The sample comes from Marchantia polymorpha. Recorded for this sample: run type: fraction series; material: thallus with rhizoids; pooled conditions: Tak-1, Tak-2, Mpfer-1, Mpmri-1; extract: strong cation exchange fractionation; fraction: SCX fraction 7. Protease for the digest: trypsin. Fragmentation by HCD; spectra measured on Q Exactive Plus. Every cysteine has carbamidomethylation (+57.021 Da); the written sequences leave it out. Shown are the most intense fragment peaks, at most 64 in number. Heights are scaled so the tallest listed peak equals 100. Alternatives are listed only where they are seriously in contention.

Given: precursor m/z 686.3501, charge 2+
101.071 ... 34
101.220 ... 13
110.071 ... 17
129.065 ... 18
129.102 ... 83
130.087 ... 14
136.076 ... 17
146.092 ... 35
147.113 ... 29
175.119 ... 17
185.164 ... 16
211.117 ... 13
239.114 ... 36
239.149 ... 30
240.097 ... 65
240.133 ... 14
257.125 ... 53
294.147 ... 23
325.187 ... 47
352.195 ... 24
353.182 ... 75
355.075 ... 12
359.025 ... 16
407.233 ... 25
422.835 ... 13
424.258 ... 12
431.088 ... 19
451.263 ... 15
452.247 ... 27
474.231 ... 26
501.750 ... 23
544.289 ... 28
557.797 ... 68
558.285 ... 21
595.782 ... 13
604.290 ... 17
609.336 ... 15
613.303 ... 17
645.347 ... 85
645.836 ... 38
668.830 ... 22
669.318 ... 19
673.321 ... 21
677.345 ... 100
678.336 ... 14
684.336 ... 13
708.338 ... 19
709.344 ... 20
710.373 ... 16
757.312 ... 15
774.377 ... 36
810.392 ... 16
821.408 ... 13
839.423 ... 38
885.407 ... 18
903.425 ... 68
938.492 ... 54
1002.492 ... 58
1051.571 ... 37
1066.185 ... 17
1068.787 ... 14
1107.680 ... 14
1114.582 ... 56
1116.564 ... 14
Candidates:
* QQIVETEHLM(+15.99)K, probability 0.99
Theoretical neutral mass: 1370.6864 Da
Protein's organism: Marchantia polymorpha
Order not shown by the fragments: T6-E7
Fragment matches:
147.113  y1 +K
294.147  y2 +M(+15.99)
407.233  y3 +L
544.289  y4 +H
774.377  y6 +TE
903.425  y7 +E
1002.492  y8 +V
501.750  y8(2+)
558.285  y9(2+) +I
257.125  b2 +QQ
613.303  b10(2+)
129.102  y1-H2O
130.087  y1-NH3
609.336  y5-CH4SO
839.423  y7-CH4SO
885.407  y7-H2O
938.492  y8-CH4SO
1051.571  y9-CH4SO
239.114  b2-H2O
240.097  b2-NH3
352.195  b3-H2O
353.182  b3-NH3
451.263  b4-H2O
452.247  b4-NH3
810.392  b7-H2O
474.231  b8-H2O(2+)
604.290  b10-H2O(2+)
101.071  a1
677.345  precursor-H2O(2+)
110.071  imm H